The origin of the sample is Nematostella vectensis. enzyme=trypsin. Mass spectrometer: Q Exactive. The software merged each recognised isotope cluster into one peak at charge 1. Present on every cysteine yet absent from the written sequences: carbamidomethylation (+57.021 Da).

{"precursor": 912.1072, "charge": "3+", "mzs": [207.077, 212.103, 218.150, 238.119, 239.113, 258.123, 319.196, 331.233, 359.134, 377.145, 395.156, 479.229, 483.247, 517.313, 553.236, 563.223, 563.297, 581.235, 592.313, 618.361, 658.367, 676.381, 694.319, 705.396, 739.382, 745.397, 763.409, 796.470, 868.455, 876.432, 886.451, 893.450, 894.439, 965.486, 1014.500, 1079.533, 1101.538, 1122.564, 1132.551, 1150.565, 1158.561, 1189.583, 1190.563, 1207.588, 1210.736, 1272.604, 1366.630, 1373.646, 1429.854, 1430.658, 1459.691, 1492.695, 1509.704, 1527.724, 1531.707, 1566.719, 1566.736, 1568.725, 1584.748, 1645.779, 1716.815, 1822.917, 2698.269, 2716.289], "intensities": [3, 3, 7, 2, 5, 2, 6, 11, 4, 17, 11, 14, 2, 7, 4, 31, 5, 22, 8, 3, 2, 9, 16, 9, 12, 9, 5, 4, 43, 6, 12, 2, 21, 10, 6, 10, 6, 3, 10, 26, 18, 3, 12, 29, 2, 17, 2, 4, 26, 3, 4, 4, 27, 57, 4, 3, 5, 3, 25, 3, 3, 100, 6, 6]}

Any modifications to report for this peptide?
No.

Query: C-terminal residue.
Lysine (K)

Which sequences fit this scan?
HTGPGILSMANAGPGTNGSQFFLCTAK
Match confidence: 99%

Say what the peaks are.
218.150 → y2
319.196 → y3
479.229 → y4
592.313 → y5
739.382 → y6
886.451 → y7
1014.500 → y8
1101.538 → y9
1158.561 → y10
1272.604 → y11
1373.646 → y12
1527.724 → y14
1584.748 → y15
239.113 → b2
563.297 → b6
676.381 → b7
763.409 → b8
965.486 → b10
483.247 → b10(2+)
1079.533 → b11
1150.565 → b12
1207.588 → b13
1509.704 → y14-18
1566.736 → y15-18
658.367 → b7-18
745.397 → b8-18
876.432 → b9-18
1132.551 → b12-18
1189.583 → b13-18
1190.563 → b13-17
1122.564 → a12
212.103 → internal-GPG